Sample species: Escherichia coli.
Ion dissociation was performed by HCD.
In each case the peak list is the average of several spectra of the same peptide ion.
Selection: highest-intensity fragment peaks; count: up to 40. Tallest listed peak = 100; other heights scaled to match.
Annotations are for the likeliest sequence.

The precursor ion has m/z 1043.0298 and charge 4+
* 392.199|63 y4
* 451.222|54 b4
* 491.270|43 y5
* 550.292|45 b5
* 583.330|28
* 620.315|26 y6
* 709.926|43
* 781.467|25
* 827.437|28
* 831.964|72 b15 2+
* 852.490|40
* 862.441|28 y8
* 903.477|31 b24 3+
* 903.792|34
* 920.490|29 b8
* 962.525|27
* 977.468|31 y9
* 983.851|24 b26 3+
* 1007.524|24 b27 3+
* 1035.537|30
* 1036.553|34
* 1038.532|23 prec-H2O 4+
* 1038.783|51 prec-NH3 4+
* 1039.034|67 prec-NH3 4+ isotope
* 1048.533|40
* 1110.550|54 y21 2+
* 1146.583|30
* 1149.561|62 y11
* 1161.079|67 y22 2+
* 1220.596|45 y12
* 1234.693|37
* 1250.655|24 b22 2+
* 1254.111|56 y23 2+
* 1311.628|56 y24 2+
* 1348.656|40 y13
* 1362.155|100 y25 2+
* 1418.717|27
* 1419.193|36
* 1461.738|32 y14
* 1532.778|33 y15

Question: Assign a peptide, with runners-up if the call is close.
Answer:
* Q(pyro)PLEVVRDKLTAITDWTAENVHHAIQATADELEVGMGK, firm, 99%